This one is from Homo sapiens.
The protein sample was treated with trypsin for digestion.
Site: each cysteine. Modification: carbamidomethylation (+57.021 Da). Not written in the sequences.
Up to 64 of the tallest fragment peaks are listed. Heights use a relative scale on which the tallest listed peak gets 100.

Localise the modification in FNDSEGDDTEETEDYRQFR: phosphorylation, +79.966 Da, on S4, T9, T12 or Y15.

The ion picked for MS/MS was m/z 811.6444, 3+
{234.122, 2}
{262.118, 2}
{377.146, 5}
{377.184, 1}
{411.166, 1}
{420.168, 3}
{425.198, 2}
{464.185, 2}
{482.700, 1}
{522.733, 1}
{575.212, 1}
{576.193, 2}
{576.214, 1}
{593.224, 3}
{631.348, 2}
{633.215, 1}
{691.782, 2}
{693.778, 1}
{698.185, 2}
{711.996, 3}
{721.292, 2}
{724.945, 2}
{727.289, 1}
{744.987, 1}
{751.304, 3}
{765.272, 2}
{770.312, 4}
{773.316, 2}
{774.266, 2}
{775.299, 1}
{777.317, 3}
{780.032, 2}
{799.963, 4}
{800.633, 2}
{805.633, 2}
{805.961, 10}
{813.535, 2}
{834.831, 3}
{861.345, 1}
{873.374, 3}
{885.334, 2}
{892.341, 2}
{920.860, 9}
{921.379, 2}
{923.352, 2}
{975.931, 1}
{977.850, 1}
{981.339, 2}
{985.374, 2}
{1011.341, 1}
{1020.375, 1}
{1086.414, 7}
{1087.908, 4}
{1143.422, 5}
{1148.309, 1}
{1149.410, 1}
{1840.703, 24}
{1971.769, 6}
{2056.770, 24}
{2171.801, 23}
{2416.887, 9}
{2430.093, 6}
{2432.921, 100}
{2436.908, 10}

Compatible with y5^2 at 425.198 and y6^2 at 482.700: Y15. Not compatible: T12. Compatible with y5^2 at 425.198, y6^2 at 482.700 and b9 at 981.339: Y15. Not compatible: T9. The modification must be on Y15, not on S4, to fit y11^2 at 777.317, y14^2 at 920.860 and y14 at 1840.703. Localized to Y15: FNDSEGDDTEETEDY[+79.9663]RQFR.

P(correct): 0.99
What each peak is:
a2 234.122
b2 262.118
b3 377.146
y5^2 425.198
b4 464.185
y6^2 482.700
b5-H2O 575.212
b5-NH3 576.193
b5 593.224
b6-NH3 633.215
b7 765.272
y11^2 777.317
precursor-H2O^3 805.633
precursor-NH3^3 805.961
y12^2 834.831
y13^2 892.341
y14^2 920.860
b9 981.339
y15^2 985.374
y16-NH3^2 1020.375
y17^2 1086.414
y18^2 1143.422
y14 1840.703
y16 2056.770
y17 2171.801
precursor 2432.921